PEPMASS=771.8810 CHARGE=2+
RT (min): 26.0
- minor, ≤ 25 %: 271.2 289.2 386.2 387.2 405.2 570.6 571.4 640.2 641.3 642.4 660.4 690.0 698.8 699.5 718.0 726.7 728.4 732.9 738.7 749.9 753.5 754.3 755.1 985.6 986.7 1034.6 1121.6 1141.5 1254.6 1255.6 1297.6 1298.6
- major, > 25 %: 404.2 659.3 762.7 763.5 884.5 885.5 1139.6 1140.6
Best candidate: C[+57.0215]KDPGTPGGAVQEVK
Probability: 0.90
Runners-up: none in contention
Molecular formula: C64H107N19O23S; Calculated monoisotopic mass: 1541.7508 Da; Precursor error: -2.2 ppm; Source protein: Sushi, von Willebrand factor type A, EGF and pentraxin domain-containing protein 1 (A0A8W8JQB4); Organism: Magallana gigas; Measured neutral mass: 1541.747 Da; Residues whose order the peaks leave open: C1-K2, P4-G5, P7-E13, V14-K15
Assigned peaks: 884.5 y(9)+ | 985.6 y(10)+ | 1139.6 y(12)+ | 570.6 y(12)++ | 1254.6 y(13)+ | 289.2 b(2)+ | 404.2 b(3)+ | 659.3 b(6)+ | 1297.6 b(13)+ | 1121.6 y(12)-H2O+ | 271.2 b(2)-H2O+ | 386.2 b(3)-H2O+ | 641.3 b(6)-H2O+ | 690.0 b(14)-H2O++ | 728.4 a(7)+ | 762.7 prec-H2O++ | 405.2 b(3)+ iso1 | 660.4 b(6)+ iso1 | 885.5 y(9)+ iso1 | 986.7 y(10)+ iso1 | 1140.6 y(12)+ iso1 | 1255.6 y(13)+ iso1 | 1298.6 b(13)+ iso1

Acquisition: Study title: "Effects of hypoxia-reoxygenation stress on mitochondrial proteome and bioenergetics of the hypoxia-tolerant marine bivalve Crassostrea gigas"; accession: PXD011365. Organism: Magallana gigas. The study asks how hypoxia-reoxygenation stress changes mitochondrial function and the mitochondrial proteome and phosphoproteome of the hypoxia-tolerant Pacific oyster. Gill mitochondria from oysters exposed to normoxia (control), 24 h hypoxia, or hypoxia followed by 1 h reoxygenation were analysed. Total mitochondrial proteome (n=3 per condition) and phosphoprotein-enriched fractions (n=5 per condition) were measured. Recorded for this sample: material: gill mitochondria; extract: phosphoprotein-enriched mitochondrial proteins. Protein digestion was performed with trypsin. The peptide ions were fragmented by CID. The fragment scans are low resolution (about ±0.5 m/z).